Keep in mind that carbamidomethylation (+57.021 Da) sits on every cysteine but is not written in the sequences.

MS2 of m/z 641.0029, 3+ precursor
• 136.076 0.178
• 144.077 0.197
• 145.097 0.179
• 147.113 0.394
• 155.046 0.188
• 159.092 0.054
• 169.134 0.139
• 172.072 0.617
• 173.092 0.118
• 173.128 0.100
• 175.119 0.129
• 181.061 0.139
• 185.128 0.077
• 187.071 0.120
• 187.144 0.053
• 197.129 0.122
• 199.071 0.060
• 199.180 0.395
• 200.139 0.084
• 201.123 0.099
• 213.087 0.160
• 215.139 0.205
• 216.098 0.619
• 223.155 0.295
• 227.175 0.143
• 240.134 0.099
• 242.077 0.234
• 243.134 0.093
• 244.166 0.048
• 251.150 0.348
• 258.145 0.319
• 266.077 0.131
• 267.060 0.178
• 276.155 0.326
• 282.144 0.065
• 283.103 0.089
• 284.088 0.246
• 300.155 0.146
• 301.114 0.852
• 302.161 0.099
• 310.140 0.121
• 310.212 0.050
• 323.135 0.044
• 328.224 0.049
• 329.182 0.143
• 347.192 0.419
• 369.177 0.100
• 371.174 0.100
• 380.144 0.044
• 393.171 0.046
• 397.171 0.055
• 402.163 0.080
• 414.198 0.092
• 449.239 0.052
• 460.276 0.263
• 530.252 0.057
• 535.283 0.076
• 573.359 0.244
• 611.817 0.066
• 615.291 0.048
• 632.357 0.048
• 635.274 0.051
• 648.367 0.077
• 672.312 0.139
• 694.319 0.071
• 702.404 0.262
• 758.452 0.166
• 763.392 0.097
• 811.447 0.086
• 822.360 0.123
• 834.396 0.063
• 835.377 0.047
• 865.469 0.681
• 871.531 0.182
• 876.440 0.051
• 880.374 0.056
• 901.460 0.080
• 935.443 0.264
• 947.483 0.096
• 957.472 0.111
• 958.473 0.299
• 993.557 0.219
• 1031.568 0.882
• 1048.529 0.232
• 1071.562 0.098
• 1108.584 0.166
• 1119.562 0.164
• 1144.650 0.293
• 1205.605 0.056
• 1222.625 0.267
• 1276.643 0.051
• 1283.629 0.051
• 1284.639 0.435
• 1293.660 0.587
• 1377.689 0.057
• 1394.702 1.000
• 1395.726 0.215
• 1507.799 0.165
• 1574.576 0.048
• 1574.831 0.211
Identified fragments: 147.113 y1 +K; 276.155 y2 +E; 347.192 y3 +A; 460.276 y4 +L; 573.359 y5 +I; 702.404 y6 +E; 865.469 y7 +Y; 993.557 y8 +K; 1108.584 y9 +D; 1222.625 y10 +N; 611.817 y10^2; 1293.660 y11 +A; 1394.702 y12 +T; 1507.799 y13 +I; 172.072 b2 +NG; 301.114 b3 +E; 414.198 b4 +L; 258.145 y2-18; 329.182 y3-18; 1205.605 y10-17; 1276.643 y11-17; 1377.689 y12-17; 155.046 b2-17; 283.103 b3-18; 284.088 b3-17; 397.171 b4-17; 144.077 a2; 145.097 int TA-28; 173.092 int TA; 185.128 int LA; 187.071 int GE; 187.144 int IT-28; 197.129 int IT-18; 199.180 int LI-28; 215.139 int IT; 227.175 int LI; 243.134 int EL; 282.144 int GEL-18; 300.155 int GEL; 310.212 int LIT-18; 328.224 int LIT; 402.163 int TAND; 136.076 Imm-Y
Best hit: NGELITANDKYEILAEK
Estimated confidence: very high
Not ruled out: none in contention
Chemical formula: C84H137N21O30 | Calculated mass: 1919.9840 Da | Precursor mass error: +1.5 ppm | Explained intensity: 54% | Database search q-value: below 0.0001 | Observed mass: 1919.987 Da | Order not fixed by the main ion series: N1-G2
Another precursor seems to contribute: HLCIALLQASR (2+), giving 175.119 y1; 251.150 b2; 758.452 y7; 871.531 y8; 1031.568 y9; 1144.650 y10

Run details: Species of origin: Schistosoma mansoni. Sample details: material: esophageal fragment; time: adult, 45 days after mouse infection. Proteolysis: trypsin.